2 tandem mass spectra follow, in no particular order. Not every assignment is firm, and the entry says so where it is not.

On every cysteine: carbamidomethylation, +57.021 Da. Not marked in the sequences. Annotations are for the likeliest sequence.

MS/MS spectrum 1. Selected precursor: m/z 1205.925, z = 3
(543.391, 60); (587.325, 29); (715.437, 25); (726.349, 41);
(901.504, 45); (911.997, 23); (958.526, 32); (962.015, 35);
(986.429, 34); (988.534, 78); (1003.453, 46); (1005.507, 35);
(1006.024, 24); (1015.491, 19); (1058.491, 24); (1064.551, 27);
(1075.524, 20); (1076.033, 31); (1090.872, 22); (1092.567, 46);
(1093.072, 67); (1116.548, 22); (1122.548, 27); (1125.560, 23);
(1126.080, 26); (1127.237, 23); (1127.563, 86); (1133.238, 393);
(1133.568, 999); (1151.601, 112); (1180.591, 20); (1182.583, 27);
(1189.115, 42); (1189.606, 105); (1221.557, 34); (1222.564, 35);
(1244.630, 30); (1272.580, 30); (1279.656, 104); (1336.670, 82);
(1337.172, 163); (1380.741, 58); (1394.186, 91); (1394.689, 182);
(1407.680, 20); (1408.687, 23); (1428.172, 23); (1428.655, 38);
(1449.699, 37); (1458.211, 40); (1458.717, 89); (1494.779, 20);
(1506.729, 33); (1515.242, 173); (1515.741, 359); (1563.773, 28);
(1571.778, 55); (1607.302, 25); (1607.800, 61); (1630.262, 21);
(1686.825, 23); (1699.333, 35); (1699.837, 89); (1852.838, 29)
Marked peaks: y(5) at 543.391, b(6) at 587.325, y(7) at 715.437, y(9) at 901.504, y(18)++ at 962.015, y(10) at 988.534, b(10) at 1058.491, y(21)++ at 1092.567, y(21)++ isotope at 1093.072, y(11) at 1151.601, y(23)-H2O++ at 1189.115, y(23)-NH3++ at 1189.606, b(11) at 1221.557, b(11) isotope at 1222.564, y(24)++ at 1279.656, y(25)++ at 1336.670, y(25)++ isotope at 1337.172, y(13) at 1380.741, y(26)++ at 1394.186, y(26)++ isotope at 1394.689, y(27)-NH3++ at 1449.699, y(27)++ at 1458.211, y(27)++ isotope at 1458.717, y(28)-NH3++ at 1506.729, y(28)++ at 1515.242, y(28)++ isotope at 1515.741, y(29)++ at 1571.778, y(30)++ at 1607.302, y(30)++ isotope at 1607.800, y(32)++ at 1699.333, y(32)++ isotope at 1699.837
Candidate sequences:
1. AFPSAINQDNYPNGGFTAEQITKYSGEGDLAIVK | 0.99

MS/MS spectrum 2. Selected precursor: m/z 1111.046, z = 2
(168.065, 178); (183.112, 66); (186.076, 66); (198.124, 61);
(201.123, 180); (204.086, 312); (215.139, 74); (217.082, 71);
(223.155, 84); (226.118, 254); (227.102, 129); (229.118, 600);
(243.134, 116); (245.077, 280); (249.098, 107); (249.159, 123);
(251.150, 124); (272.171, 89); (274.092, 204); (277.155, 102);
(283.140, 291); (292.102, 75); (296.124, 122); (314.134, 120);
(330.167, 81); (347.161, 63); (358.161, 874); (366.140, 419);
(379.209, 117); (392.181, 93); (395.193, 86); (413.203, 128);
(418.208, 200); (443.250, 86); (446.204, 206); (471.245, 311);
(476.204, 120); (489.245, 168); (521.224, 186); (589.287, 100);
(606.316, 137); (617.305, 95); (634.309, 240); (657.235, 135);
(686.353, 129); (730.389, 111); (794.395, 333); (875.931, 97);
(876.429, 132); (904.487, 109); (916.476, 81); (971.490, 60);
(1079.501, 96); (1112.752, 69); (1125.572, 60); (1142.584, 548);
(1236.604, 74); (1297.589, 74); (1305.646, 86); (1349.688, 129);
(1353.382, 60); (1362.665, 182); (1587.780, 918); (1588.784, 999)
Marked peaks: no ion series assigned
Candidate sequences: unidentified

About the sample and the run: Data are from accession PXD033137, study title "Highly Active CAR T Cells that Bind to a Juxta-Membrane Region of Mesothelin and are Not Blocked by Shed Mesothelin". The material is from Homo sapiens. The study maps the protease cleavage sites that release shed mesothelin (MSLN) from cells, to support an antibody and CAR T cells that bind the juxta-membrane region. Shed MSLN was immunoaffinity-purified from patient ascites, fractionated and trypsin-digested to identify its C-terminal ends by LC-MS. Shed MSLN isolated from ascites on an SS1P immunotoxin anti-MSLN affinity column (NHS-Sepharose), eluted at pH 3.0, fractionated, trypsin digested; LC-MS/MS on Orbitrap Fusion. The protease here was trypsin. Measurements were performed with Orbitrap Fusion as the instrument.